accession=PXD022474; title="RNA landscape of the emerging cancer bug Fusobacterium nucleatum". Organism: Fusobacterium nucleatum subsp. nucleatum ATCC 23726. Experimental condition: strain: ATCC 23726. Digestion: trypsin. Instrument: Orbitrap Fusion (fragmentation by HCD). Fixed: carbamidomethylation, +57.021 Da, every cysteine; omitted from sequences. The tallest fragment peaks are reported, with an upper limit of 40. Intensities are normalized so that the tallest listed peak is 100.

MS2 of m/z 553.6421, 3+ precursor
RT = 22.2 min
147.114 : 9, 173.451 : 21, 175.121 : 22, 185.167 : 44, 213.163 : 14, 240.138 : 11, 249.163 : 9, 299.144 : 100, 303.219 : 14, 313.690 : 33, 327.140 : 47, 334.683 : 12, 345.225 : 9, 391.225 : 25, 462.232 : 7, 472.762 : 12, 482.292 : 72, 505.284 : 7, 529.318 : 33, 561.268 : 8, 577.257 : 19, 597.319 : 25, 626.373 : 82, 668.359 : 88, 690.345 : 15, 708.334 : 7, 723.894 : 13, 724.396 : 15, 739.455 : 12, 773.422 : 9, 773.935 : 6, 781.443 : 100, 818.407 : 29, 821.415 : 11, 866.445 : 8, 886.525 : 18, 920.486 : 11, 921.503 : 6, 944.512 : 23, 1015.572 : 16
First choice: LVSSEKEFLPPEKR (99%)
Monoisotopic mass: 1657.9039 Da
Protein: ABC transporter, ATP-binding protein (HMPREF0397_0119, D5RA84)
Location: 66-79
Protein's organism: Fusobacterium nucleatum
Annotated peaks:
- 175.121: y(1)
- 185.167: a(2)
- 213.163: b(2)
- 303.219: y(2)
- 313.690: y(5)^2
- 529.318: y(4)
- 626.373: y(5)
- 723.894: y(12)^2
- 724.396: y(12)^2 iso1
- 739.455: y(6)
- 773.422: y(13)^2
- 886.525: y(7)
- 920.486: b(8)
- 1015.572: y(8)